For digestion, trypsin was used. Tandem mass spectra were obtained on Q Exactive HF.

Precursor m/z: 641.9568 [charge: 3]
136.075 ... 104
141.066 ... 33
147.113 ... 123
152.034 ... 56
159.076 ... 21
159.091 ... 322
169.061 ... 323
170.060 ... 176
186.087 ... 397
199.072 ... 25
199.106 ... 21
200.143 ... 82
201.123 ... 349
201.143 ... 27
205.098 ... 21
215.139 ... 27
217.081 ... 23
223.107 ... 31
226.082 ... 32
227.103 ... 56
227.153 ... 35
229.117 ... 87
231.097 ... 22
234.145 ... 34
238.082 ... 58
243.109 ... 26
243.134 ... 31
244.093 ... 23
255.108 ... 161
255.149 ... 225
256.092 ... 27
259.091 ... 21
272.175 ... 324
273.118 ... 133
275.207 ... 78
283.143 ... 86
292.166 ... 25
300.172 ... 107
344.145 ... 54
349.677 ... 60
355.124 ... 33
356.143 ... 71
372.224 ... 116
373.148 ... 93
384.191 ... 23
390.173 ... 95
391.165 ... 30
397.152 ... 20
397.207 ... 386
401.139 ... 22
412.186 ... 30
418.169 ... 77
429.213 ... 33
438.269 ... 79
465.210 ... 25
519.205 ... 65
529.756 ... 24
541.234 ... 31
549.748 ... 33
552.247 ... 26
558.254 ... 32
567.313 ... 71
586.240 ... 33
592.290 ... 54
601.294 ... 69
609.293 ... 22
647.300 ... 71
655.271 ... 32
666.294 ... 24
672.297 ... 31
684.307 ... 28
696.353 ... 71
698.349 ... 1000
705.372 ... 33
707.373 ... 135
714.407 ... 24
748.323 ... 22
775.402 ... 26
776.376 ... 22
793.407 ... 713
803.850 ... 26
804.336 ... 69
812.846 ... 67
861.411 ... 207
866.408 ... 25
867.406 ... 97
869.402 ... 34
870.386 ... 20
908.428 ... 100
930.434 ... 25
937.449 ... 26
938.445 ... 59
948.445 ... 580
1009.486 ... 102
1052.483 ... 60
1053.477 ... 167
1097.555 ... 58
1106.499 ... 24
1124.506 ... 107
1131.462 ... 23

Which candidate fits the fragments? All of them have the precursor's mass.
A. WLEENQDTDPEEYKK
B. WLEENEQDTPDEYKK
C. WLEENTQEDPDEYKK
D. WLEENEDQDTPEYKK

Choose A, WLEENQDTDPEEYKK. Number of matched b and y ions: 18 for A, 11 for B, 11 for C and 11 for D.

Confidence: firm, 99%
Fragment assignments: 793.407 is y6, 397.207 is y6(2+), 272.175 is a2, 159.091 is Imm-W, 147.113 is y1, 1124.506 is y9, 300.172 is b2, 136.075 is Imm-Y, 1009.486 is y8, 908.428 is y7, 438.269 is y3, 275.207 is y2, 696.353 is y5, 647.300 is int PEEYK, 567.313 is y4, 356.143 is int PEE, 804.336 is y13-17(2+), 812.846 is y13(2+), 519.205 is int PEEY, 869.402 is y14(2+), 429.213 is b3, 558.254 is b4, 655.271 is b5-17, 672.297 is b5, 775.402 is y6-18, 803.850 is y13-18(2+), 1106.499 is y9-18, 1131.462 is b9, 748.323 is y12(2+), 776.376 is y6-17